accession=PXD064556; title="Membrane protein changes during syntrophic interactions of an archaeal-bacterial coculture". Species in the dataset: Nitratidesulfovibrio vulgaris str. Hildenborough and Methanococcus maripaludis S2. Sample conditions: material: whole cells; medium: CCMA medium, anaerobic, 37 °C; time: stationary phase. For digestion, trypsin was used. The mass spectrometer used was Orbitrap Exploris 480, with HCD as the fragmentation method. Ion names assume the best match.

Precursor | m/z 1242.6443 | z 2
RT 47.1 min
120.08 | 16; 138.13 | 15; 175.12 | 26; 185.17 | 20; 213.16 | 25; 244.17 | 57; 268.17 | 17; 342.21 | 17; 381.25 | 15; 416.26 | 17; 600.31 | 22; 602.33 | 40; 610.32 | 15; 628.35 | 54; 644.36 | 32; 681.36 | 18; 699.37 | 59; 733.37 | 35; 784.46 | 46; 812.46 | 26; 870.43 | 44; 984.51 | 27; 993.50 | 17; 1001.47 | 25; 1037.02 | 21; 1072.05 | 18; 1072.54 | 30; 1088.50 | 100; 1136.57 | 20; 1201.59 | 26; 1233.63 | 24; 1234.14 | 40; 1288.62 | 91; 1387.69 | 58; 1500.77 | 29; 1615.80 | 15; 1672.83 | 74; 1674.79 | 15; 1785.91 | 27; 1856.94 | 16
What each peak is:
| m/z | ion |
|---|---|
| 175.12 | y1 +R |
| 416.26 | y3 +QI |
| 602.33 | y5 +GE |
| 733.37 | y6 +M |
| 870.43 | y7 +H |
| 1001.47 | y8 +M |
| 1088.50 | y9 +S |
| 1201.59 | y10 +I |
| 1288.62 | y11 +S |
| 1387.69 | y12 +V |
| 1500.77 | y13 +I |
| 1615.80 | y14 +D |
| 1672.83 | y15 +G |
| 1785.91 | y16 +L |
| 1856.94 | y17 +A |
| 1072.05 | y21^2+ |
| 1136.57 | y22^2+ +E |
| 213.16 | b2 +LV |
| 342.21 | b3 +E |
| 699.37 | b8 |
| 812.46 | b9 +L |
| 984.51 | b11 +GD |
| 610.32 | b7-18 |
| 681.36 | b8-18 |
| 185.17 | a2 |
| 784.46 | a9 |
| 1233.63 | parent-18^2+ |
| 1072.54 | y21^2+ isotope |
| 1234.14 | parent-18^2+ isotope |
Match: LVEASGAALGDIVSISMHMGEQIR
Estimated confidence: high
Could also be: none close
Modified residues: none | Molecular formula: C105H178N30O35S2 | Cleavages seen: 17 of 23 | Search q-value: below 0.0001 | Measured neutral mass: 2483.274 Da | Residues whose order the peaks leave open: L1-V2, A4-A7, G20-E21, Q22-I23